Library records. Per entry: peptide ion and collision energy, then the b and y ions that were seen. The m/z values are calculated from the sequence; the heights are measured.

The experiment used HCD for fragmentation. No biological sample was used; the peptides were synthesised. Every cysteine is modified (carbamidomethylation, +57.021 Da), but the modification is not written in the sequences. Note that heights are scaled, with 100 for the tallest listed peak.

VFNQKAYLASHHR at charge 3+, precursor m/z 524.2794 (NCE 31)
175.119	27	y1
225.122	11	y3++
247.144	23	b2
268.638	12	y4++
304.157	12	y5++
312.178	21	y2
360.699	9	y6++
361.187	9	b3
442.230	34	y7++
449.237	21	y3
477.749	12	y8++
489.246	7	b4
518.285	12	b9++
536.269	48	y4
541.796	34	y9++
605.826	12	y10++
607.306	66	y5
662.847	100	y11++
688.378	11	b6
698.860	4	b12++
720.390	27	y6
736.381	61	y12++
851.441	18	b7
883.453	21	y7
954.490	29	y8
964.525	5	b8
1082.585	9	y9

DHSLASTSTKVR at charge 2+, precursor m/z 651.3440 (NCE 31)
175.119	8	y1
253.093	100	b2
274.187	1	y2
340.125	36	b3
402.282	2	y3
453.209	13	b4
503.330	3	y4
524.246	15	b5
590.362	7	y5
593.831	31	y11++
611.278	3	b6
691.410	11	y6
778.442	43	y7
849.479	60	y8
962.563	42	y9
1049.595	77	y10
1127.569	1	b11

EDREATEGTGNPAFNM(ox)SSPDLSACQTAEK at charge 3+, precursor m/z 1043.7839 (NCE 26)
147.113	3	y1
276.155	5	y2
347.193	8	y3
448.240	9	y4
576.299	6	y5
580.744	8	b11++
601.258	7	b5
610.285	28	y11++
629.271	5	b12++
653.801	6	y12++
664.789	10	b13++
702.305	10	b6
736.329	13	y6
738.323	6	b14++
770.835	3	y14++
795.345	8	b15++
807.367	13	y7
827.856	5	y15++
831.348	16	b7
868.863	13	b16++
888.369	9	b8
894.399	32	y8
901.390	5	y16++
912.379	2	b17++
955.895	4	b18++
985.435	46	y18++
989.417	10	b9
1007.483	14	y9
1046.438	5	b10
1061.935	3	b20++
1122.510	9	y10
1160.481	79	b11
1219.562	100	y11
1300.566	4	y25++
1306.594	26	y12
1328.571	25	b13
1393.626	23	y13
1475.640	18	b14
1540.662	3	y14
1589.683	7	b15
1654.705	9	y15
1801.773	5	y16
1910.782	2	b18

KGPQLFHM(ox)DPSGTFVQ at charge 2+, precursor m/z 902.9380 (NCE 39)
147.076	100	y1
186.124	7	b2
246.145	34	y2
411.235	3	b4
478.245	8	b8++
524.319	21	b5
535.758	59	b9++
584.284	6	b10++
627.800	7	b11++
656.311	7	b12++
671.388	32	b6
697.824	22	y12++
706.835	3	b13++
735.367	6	y7
808.446	36	b7
955.482	6	b8
1070.509	26	b9
1394.641	4	y12

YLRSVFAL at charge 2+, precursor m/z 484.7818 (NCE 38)
132.102	100	y1
203.139	38	y2
277.155	6	b2
433.256	22	b3
520.288	31	b4
619.356	63	b5
692.409	11	y6
766.425	75	b6
805.493	5	y7
837.462	23	b7

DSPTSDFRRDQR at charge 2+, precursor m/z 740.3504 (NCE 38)
175.119	23	y1
203.066	3	b2
303.178	100	y2
401.167	11	b4
418.204	8	y3
439.241	30	y6++
531.752	9	b9++
540.271	3	y8++
589.265	7	b10++
639.321	2	y10++
653.295	23	b11++
682.837	22	y11++
906.395	5	b8
1062.496	6	b9
1079.534	3	y8
1177.523	3	b10

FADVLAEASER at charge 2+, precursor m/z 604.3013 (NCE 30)
175.119	12	y1
219.113	27	b2
304.162	2	y2
334.140	81	b3
388.201	3	y7++
391.194	9	y3
433.208	18	b4
462.231	19	y4
546.292	7	b5
591.273	33	y5
617.329	2	b6
662.310	100	y6
746.372	1	b7
775.394	92	y7
874.463	20	y8
989.490	49	y9
1060.527	12	y10

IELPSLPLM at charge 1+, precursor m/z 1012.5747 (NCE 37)
150.058	3	y1
243.134	100	b2
263.142	28	y2
356.218	22	b3
360.195	64	y3
453.271	4	b4
473.279	7	y4
540.303	14	b5
653.387	1	b6
657.364	3	y6

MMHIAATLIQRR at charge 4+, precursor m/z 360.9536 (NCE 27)
175.119	13	y1
286.685	7	y4++
343.227	13	y5++
393.575	49	y10+++
393.751	37	y6++
400.147	16	b3
429.269	66	y7++
437.256	28	y11+++
459.279	2	y3
464.788	89	y8++
513.231	4	b4
521.330	100	y9++
572.363	2	y4
584.268	1	b5
589.859	25	y10++

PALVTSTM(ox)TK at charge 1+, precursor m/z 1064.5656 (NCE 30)
169.097	36	b2
248.160	11	y2
282.181	91	b3
381.250	70	b4
395.196	39	y3
482.297	51	b5
496.244	51	y4
569.329	23	b6
583.276	62	y5
670.377	14	b7
684.323	100	y6
783.392	28	y7
817.412	9	b8
896.476	21	y8
918.460	11	b9
967.513	5	y9

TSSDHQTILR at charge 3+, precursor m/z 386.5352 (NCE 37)
175.119	90	y1
189.087	11	b2
288.203	36	y2
384.230	29	y6++
401.287	26	y3
441.743	6	y7++
485.259	3	y8++
502.335	93	y4
528.775	4	y9++
630.393	100	y5
656.263	4	b6
767.452	21	y6
882.479	6	y7

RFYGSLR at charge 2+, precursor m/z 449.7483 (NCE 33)
175.119	100	y1
288.203	6	y2
304.177	3	b2
432.257	14	y4
524.262	15	b4
595.320	40	y5
611.294	48	b5
724.378	21	b6
742.388	51	y6